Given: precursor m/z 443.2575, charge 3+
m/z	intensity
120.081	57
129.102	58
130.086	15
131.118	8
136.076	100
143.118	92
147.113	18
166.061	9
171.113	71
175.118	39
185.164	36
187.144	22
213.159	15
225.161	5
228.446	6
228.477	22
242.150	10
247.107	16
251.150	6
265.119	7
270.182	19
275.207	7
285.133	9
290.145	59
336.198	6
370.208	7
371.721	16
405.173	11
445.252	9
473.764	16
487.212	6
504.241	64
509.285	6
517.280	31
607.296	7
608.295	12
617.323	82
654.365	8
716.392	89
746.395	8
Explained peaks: 129.102 -> y1-H2O, 130.086 -> y1-NH3, 147.113 -> y1, 242.150 -> b2, 275.207 -> y2, 370.208 -> b3, 746.395 -> y6
Peptide call: LQQLVENIDKK (probable, 90%)
Mods: none
Calculated monoisotopic mass: 1326.7507 Da
Precursor error: -0.0 ppm
Intensity explained: 11%
Observed mass: 1326.751 Da

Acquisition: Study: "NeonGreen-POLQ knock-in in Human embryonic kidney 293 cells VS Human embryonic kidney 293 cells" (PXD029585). The material is from Homo sapiens. Digested with trypsin. MS2 spectra: HCD, acquired on Orbitrap Exploris 480.